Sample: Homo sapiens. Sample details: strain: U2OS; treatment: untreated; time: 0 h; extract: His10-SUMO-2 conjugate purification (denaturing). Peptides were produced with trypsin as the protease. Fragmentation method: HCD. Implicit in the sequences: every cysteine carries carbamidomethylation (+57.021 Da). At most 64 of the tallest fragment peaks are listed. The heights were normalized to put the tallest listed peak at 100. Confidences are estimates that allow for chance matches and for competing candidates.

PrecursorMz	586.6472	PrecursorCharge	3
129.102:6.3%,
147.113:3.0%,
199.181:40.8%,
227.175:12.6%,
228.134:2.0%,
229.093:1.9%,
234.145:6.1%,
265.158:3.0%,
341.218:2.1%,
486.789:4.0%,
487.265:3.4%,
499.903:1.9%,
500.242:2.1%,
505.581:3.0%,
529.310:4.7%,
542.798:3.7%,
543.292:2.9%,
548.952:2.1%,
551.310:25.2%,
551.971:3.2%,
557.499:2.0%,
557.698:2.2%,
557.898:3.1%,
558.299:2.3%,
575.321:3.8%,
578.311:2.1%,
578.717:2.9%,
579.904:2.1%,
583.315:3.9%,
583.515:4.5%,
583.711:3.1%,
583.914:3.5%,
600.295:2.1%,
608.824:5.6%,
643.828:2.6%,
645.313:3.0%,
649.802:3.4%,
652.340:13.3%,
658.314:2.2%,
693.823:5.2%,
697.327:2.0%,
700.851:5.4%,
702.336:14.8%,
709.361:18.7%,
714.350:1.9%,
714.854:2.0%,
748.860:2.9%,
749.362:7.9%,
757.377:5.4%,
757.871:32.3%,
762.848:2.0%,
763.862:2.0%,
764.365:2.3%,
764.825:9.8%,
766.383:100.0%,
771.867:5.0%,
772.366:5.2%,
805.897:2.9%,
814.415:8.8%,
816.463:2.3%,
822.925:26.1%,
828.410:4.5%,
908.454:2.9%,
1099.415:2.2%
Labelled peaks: y1 +K (147.11), y5 (575.32), y7 +LQ (816.46), y8++ +R (486.79), y9++ +E (551.31), y10++ +D (608.82), y11++ +S (652.34), y12++ +N (709.36), y13++ +N (766.38), y14++ +L (822.93), y14+++ (548.95), b2 +LL (227.18), b3 +N (341.22), y1-H2O (129.10), y5-NH3 (558.30), y9-NH3++ (542.80), y11-NH3++ (643.83), y12-NH3++ (700.85), y13-H2O++ (757.38), y13-NH3++ (757.87), y14-NH3++ (814.42), a2 (199.18), int. LN (228.13), int. NN (229.09)
Peptide call: LLNNSDERLQNSRAK, probability 0.99
Modified residues: none
Elemental formula: C71H124N26O26
Calculated monoisotopic mass: 1756.9180 Da
Explained intensity: 69%
Backbone bonds with an ion: 10 of 14
Protein match: AT-rich interactive domain-containing protein 4B (ARID4B, Q4LE39)
Protein positions: 908-922
Species: Homo sapiens